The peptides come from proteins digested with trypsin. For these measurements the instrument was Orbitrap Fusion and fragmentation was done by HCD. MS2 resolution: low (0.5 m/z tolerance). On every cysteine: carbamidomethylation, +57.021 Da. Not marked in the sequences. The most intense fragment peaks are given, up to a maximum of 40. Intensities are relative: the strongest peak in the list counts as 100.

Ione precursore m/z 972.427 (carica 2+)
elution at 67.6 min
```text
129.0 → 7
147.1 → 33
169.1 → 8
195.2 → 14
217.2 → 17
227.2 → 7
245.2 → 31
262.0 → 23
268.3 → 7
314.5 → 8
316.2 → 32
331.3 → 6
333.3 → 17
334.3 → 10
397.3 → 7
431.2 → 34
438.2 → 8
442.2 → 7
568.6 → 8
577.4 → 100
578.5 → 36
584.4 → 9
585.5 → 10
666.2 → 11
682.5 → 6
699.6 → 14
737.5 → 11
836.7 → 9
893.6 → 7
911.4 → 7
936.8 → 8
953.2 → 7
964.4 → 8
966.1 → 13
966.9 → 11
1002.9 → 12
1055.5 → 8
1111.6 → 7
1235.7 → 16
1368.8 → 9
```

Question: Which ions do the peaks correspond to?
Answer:
mz,ion
147.1,y1 +Q
262.0,y2 +D
333.3,y3 +A
577.4,y5 +PF
169.1,b2 +AP
268.3,b3 +V
397.3,b4 +E
585.5,b6 +GM
699.6,b7 +N
911.4,b9 +PD
129.0,y1-H2O
245.2,y2-NH3
316.2,y3-NH3
682.5,b7-NH3
893.6,b9-H2O
964.4,b10-H2O
578.5,y5 isotope

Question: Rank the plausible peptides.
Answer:
1. APVEGMNPDAQGAEPFADQ (near certain)

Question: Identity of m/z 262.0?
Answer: The m/z 262.0 peak is y2, meaning the last 2 residues (DQ), charge 1+.

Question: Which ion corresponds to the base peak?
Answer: m/z 577.4: y5, the last 5 residues (PFADQ), charge 1+.

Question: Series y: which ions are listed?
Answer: y1, y2, y3 and y5.

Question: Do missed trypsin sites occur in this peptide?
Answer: No missed cleavages.